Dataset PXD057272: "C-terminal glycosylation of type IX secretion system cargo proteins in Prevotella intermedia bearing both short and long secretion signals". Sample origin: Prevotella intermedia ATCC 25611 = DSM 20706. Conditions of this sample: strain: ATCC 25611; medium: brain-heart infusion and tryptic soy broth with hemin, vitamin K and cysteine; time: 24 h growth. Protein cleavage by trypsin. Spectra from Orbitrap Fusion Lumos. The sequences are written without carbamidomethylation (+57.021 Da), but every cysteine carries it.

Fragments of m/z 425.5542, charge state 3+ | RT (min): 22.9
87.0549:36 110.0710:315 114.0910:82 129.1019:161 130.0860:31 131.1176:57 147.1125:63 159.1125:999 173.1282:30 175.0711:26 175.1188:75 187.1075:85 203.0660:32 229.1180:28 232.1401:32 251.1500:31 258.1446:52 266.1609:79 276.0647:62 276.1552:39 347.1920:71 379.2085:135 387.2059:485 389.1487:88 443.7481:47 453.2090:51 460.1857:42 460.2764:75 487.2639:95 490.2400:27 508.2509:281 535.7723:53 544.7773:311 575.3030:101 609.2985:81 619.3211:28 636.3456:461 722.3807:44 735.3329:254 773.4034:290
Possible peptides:
1) SVDSIHKEFGR [99%]
Modified residues: none; Formula: C55H87N17O18; Calculated mass: 1273.6415 Da; Backbone bonds with an ion: 9 of 10; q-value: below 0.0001; Species: Prevotella intermedia; Observed mass: 1273.641 Da; Residues whose order the peaks leave open: S1-V2
Marked peaks:
* 110.07 = immonium H
* 159.11 = a2
* 175.07 = DS-CO internal
* 175.12 = y1
* 187.11 = b2
* 203.07 = DS internal
* 232.14 = y2
* 251.15 = IH internal
* 258.14 = KE internal
* 266.16 = HK internal
* 379.21 = y3
* 387.21 = y6++
* 443.75 = y7++
* 453.21 = DSIH internal
* 487.26 = y8++
* 490.24 = y4-H2O
* 508.25 = y4
* 535.77 = y9-H2O++
* 544.78 = y9++
* 619.32 = y5-NH3
* 636.35 = y5
* 773.40 = y6
Apparently also in the isolation window: ICDLAEK/2 at m/z 424.71, with y1 147.11, y2 276.16, y3 347.19, b3 389.15, y4 460.28, y5 575.30, y6 735.33